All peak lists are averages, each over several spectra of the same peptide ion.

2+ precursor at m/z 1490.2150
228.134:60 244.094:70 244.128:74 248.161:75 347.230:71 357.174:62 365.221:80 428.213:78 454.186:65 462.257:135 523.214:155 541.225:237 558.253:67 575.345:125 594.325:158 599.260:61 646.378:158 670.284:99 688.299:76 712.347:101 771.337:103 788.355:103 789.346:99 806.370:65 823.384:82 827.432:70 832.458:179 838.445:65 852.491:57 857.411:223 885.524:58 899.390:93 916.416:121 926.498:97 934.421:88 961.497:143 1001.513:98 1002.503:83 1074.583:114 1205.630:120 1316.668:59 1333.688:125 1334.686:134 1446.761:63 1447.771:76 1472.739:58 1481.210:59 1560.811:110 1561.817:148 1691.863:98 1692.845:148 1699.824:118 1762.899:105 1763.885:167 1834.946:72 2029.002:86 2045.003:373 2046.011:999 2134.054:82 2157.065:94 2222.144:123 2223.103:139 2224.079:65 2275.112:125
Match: QVENSFTQPNAAMN(+0.98)IQMLEWALDVTK
Assignment confidence: 85%
Lower-ranked matches: QVENSFTQPN(+0.98)AAMNIQMLEWALDVTK (10%)
The peaks do not settle the modification site.
Mods: deamidation on N14
Theoretical neutral mass: 2978.4154 Da
Intensity explained: 59%
Bond coverage: 20 of 25
From protein: tRNA/tmRNA (uracil-C(5))-methyltransferase (trmA, P23003)
Residues: 183-208
Fragment assignments for the leading candidate: 228.134: b(2); 244.094: internal EN; 248.161: y(2); 347.230: y(3); 357.174: b(3); 454.186: b(4)-NH3; 462.257: y(4); 541.225: b(5)-NH3; 558.253: b(5); 575.345: y(5); 646.378: y(6); 688.299: b(6)-NH3; 788.355: b(7)-H2O; 789.346: b(7)-NH3; 806.370: b(7); 832.458: y(7); 916.416: b(8)-H2O; 934.421: b(8); 961.497: y(8); 1074.583: y(9); 1205.630: y(10); 1316.668: y(11)-NH3; 1333.688: y(11); 1334.686: y(11)+i; 1446.761: y(12); 1447.771: y(12)+i; 1481.210: precursor-H2O²⁺; 1561.817: y(13); 1692.845: y(14); 1763.885: y(15); 2029.002: y(18)-NH3; 2046.011: y(18); 2157.065: y(19)-NH3; 2275.112: y(20)

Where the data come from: Organism: Escherichia coli. Ions fragmented via HCD.